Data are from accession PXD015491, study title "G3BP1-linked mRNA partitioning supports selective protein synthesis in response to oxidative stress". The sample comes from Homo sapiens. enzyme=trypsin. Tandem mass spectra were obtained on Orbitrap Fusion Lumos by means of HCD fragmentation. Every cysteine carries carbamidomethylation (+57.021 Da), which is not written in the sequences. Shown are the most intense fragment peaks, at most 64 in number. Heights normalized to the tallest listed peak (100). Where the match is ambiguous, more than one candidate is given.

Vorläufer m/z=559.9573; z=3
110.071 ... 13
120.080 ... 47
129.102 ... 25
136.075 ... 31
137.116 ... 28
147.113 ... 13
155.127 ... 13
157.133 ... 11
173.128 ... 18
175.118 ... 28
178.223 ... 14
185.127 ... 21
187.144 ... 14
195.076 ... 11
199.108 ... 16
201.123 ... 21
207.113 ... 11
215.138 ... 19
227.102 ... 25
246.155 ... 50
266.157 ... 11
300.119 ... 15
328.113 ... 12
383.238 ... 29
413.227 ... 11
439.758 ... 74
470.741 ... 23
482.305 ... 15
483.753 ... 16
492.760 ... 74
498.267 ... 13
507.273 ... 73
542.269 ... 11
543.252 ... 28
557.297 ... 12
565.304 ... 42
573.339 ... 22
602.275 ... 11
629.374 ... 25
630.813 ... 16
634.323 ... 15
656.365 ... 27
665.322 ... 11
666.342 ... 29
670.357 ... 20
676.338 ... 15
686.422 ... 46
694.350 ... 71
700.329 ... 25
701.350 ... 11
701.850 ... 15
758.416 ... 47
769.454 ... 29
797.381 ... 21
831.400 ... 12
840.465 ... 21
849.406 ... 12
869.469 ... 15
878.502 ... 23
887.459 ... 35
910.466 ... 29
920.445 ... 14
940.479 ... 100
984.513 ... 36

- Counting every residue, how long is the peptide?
  Number of residues: 14.

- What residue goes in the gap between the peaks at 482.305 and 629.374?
  The gap amounts to 147.069; the matching residue is phenylalanine (F) at residue mass 147.068.

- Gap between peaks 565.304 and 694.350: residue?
  The gap comes to 129.046. The residue that fits is glutamate (E), residue mass 129.043.

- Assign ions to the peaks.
    155.13 y1
  383.24 y3
  482.31 y4
  629.37 y5
  758.42 y6
  887.46 y7
  984.51 y8
  492.76 y8++
  565.30 b5
  694.35 b6
  920.45 b8
  137.12 y1-H2O
  266.16 y2-H2O
  483.75 y8-H2O++
  676.34 b6-H2O
  701.35 int PEEFVV
  120.08 immonium F

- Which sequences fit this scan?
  {"K[Label:13C(6)15N(2)]VEEAEPEEFVVEK[Label:13C(6)15N(2)]": 0.99}

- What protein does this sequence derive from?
  Chromobox protein homolog 3 (CBX3, Q13185), residues 21 to 34.

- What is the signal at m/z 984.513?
  What appears at m/z 984.513 is y8, namely the last 8 residues (PEEFVVEK), charge 1+.

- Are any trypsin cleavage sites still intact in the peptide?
  No missed sites.

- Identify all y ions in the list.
  y1, y3, y4, y5, y6, y7 and y8.